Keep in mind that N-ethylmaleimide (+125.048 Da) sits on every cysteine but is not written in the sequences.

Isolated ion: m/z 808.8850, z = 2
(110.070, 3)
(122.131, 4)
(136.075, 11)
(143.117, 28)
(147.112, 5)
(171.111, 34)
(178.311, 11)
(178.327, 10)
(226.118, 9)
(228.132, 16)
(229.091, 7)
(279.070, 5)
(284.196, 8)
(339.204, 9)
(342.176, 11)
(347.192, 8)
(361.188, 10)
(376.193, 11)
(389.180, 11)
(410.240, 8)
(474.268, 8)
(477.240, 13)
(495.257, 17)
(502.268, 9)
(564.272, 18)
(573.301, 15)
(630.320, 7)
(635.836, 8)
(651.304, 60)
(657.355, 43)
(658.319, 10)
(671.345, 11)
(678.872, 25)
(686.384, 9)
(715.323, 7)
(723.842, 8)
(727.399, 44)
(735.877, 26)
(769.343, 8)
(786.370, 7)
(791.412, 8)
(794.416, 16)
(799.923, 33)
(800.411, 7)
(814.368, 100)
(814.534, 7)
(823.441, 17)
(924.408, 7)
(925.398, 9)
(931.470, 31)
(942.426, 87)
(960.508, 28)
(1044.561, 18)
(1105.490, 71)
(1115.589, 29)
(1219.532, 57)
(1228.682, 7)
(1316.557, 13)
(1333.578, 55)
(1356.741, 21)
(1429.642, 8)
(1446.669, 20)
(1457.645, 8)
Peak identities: {"immonium Y": 136.075, "a2": 143.117, "b2": 171.111, "int LN": 228.132, "int NN": 229.091, "b3": 284.196, "int LNN": 342.176, "y3": 376.193, "y4": 477.240, "b5-NH3": 495.257, "y5": 564.272, "y6": 651.304, "b6-NH3": 658.319, "y12-NH3++": 715.323, "b7-NH3": 786.370, "y7": 814.368, "y8-H2O": 924.408, "y8-NH3": 925.398, "y8": 942.426, "y9": 1105.490, "y10": 1219.532, "y11-NH3": 1316.557, "y11": 1333.578, "y12-NH3": 1429.642, "y12": 1446.669}
Top hit: AVLNNYQYSSTNSR
Reliability: 99%
Molecular formula: C68H105N21O25
Share of listed intensity explained: 56%
Cleavages seen: 10 of 13
Precursor neutral mass: 1615.755 Da
Order not shown by the fragments: A1-V2, N12-R14

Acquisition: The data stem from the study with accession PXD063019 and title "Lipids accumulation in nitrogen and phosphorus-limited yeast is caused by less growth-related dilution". Organisms in this study: Yarrowia lipolytica and Rhodotorula toruloides. Sample conditions: strain: IFO0880; material: cells; method: label-free data-dependent acquisition, Orbitrap Fusion Lumos. Proteolysis was carried out with trypsin. Fragmentation: HCD.